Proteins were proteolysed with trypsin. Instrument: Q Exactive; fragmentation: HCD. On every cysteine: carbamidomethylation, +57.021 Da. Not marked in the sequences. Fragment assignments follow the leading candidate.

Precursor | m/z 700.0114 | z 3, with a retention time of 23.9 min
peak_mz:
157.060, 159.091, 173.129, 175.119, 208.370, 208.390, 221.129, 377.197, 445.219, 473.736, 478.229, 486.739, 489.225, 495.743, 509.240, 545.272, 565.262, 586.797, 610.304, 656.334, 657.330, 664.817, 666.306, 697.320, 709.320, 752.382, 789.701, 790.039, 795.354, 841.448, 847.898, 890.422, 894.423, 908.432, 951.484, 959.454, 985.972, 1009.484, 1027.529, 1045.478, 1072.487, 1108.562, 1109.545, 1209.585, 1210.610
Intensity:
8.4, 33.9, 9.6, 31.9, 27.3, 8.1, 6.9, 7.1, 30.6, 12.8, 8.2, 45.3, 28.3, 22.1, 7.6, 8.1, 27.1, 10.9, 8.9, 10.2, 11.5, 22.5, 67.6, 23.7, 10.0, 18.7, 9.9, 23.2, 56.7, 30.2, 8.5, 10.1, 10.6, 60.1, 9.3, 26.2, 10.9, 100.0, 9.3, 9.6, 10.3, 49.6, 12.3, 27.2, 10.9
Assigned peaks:
- y1 +R, 175.119
- y3 +MA, 377.197
- y5 +GM, 565.262
- y6 +T, 666.306
- y7 +E, 795.354
- y8 +L, 908.432
- y9 +T, 1009.484
- y10 +V, 1108.562
- y11 +T, 1209.585
- y15^2, 847.898
- b6, 752.382
- b7^2 +H, 445.219
- b8^2 +T, 495.743
- b9^2 +V, 545.272
- y8-H2O, 890.422
- y12-H2O^2, 664.817
- b8-H2O^2, 486.739
- b10-H2O^2, 586.797
Sequence: KFQYGQHTVTLETGMMAR
Confidence: confident, 99%
Mods: none | Elemental formula: C91H144N26O27S2 | Mass error: -0.6 ppm | Explained intensity: 61% | Backbone bonds with an ion: 11 of 17 | Precursor neutral mass: 2097.012 Da